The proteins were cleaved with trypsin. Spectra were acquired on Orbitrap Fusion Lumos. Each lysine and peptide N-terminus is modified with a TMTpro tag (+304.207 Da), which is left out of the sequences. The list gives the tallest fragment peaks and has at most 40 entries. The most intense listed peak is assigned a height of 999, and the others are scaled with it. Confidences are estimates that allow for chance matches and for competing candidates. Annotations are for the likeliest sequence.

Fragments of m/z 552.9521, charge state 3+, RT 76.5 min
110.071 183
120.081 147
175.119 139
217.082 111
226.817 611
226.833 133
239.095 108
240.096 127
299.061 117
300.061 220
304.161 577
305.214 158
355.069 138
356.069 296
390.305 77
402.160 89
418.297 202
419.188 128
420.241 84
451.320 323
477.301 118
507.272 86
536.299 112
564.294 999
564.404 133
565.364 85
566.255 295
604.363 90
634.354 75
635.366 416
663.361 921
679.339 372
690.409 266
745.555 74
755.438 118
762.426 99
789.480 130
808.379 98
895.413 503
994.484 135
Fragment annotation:
175.119  y1
304.161  y2
419.188  y3
566.255  y4
679.339  y5
808.379  y6
895.413  y7
994.484  y8
420.241  b1
507.272  b2
564.294  b3
663.361  b4
762.426  b5
402.160  y3-NH3
536.299  a3
635.366  a4
217.082  int. SE
120.081  imm(F)
305.214  intact tag
Matches:
1. DSGVVSELFDER | 99%
Chemical formula: C65[13C]7H114N16[15N]2O26 | Monoisotopic mass: 1655.8327 Da | Precursor error: +1.1 ppm | Share of listed intensity explained: 60% | Measured neutral mass: 1655.834 Da | Residues whose order the peaks leave open: none